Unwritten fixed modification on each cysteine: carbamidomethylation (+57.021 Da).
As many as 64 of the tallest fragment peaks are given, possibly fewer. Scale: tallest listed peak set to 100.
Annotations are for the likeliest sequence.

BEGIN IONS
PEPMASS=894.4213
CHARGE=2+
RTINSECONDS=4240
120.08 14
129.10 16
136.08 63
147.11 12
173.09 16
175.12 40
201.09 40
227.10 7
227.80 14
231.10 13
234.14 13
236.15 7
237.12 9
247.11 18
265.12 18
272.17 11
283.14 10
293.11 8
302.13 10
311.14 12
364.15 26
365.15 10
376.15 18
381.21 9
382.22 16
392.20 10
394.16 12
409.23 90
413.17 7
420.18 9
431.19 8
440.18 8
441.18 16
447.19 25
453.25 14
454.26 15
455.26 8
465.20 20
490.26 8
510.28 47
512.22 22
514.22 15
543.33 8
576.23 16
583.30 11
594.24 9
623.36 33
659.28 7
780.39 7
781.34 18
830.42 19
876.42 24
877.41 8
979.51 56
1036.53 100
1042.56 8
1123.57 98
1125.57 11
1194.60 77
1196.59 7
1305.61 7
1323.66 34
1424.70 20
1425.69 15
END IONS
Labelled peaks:
175.12: y1 +R
409.23: y3 +PH
510.28: y4 +T
623.36: y5 +L
979.51: y8 +PCV
490.26: y8^2
1036.53: y9 +G
1123.57: y10 +S
1194.60: y11 +A
1323.66: y12 +E
1424.70: y13 +T
201.09: b2 +AE
364.15: b3 +Y
465.20: b4 +T
594.24: b5 +E
392.20: y3-17
447.19: b4-18
576.23: b5-18
173.09: a2
231.10: int(TE)
237.12: int(YT-28)
247.11: int(YT-18)
265.12: int(YT)
293.11: int(EY)
302.13: int(TEA)
376.15: int(EYT-18)
394.16: int(EYT)
136.08: imm. Y
Assignment: AEYTEASGPCVLTPHR, secure
Modifications: only the fixed ones | Molecular formula: C76H118N22O26S | Precursor error: -1.6 ppm | Explained intensity: 69% | From protein: 2-aminoethanethiol dioxygenase (Ado, Q6PDY2) | Residues: 160-175 | Species: Mus musculus | Precursor neutral mass: 1786.828 Da | Residues whose order the peaks leave open: A1-E2, P9-V11, P14-H15

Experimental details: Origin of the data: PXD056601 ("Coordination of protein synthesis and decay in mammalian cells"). The sample under study is from Mus musculus. Peptides were generated by digestion with trypsin. Precursors were fragmented using HCD; instrument: Orbitrap Exploris 480.